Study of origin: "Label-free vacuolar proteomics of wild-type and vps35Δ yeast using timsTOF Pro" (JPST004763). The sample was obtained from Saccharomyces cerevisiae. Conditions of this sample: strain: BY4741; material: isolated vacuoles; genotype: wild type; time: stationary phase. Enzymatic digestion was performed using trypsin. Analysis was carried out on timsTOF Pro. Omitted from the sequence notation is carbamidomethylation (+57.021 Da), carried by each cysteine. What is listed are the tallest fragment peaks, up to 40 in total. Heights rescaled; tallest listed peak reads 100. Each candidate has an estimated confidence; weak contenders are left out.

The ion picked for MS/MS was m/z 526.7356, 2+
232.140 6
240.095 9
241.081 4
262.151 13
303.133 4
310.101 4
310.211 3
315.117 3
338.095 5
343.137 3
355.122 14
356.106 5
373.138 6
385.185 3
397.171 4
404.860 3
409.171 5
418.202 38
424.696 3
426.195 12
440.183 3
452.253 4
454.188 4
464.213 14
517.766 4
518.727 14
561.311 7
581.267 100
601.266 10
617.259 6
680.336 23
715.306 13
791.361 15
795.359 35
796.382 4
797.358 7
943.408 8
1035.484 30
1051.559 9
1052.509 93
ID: EQDVYADGR - 99%
Precursor error: -0.4 ppm | Bond coverage: 5 of 8 | Protein match: Mitochondrial import inner membrane translocase subunit TIM44 (TIM44, Q01852) | Organism: Saccharomyces cerevisiae | Order taken from the database: E1-Q2, A6-D7, G8-R9
Peak assignments:
ion	m/z
y2	232.14
y4	418.20
y5	581.27
y6	680.34
y7	795.36
b3	373.14
b2-H2O	240.10
b2-NH3	241.08
b3-H2O	355.12
b3-NH3	356.11
b4-H2O	454.19
b5-H2O	617.26